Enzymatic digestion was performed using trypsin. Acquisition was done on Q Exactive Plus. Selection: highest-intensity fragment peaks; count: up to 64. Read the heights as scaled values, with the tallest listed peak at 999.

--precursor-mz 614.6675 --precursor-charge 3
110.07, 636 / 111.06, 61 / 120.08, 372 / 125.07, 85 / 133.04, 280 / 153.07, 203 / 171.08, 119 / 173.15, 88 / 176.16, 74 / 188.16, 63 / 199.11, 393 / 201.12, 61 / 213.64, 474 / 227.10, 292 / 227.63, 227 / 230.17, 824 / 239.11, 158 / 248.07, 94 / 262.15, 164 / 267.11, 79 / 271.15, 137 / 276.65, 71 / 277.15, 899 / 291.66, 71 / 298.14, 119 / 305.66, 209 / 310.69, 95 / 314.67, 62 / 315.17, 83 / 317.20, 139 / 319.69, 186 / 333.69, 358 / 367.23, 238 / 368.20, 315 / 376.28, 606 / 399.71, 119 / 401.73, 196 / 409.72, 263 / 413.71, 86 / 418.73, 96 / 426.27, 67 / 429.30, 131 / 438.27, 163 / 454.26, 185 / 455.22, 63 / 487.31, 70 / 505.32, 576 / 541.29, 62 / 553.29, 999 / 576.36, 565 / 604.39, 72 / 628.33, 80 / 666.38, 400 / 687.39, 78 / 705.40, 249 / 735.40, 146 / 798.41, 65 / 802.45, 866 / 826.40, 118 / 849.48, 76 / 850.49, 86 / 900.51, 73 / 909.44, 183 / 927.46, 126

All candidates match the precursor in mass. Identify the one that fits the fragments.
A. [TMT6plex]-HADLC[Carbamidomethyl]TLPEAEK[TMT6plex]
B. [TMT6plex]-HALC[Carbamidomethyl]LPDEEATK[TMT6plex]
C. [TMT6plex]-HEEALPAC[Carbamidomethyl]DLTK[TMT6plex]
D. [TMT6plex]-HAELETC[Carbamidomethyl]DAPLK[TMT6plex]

A, [TMT6plex]-HADLC[Carbamidomethyl]TLPEAEK[TMT6plex].

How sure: high, 99%
Fragment ions:
  553.29 b3
  277.15 b3^2+
  802.45 y5
  230.17 cleaved tag
  110.07 imm(H)
  376.28 y1
  505.32 y2
  576.36 y3
  666.38 b4
  199.11 internal PE-28
  333.69 b4^2+
  227.10 internal PE
  133.04 imm(C(cam))
  705.40 y4
  367.23 b1
  401.73 y5^2+
  909.44 b6-18
  438.27 b2
  927.46 b6
  298.14 internal PEA
  826.40 b5
  413.71 b5^2+
  687.39 y4-18
  487.31 y2-18
  455.22 b6-18^2+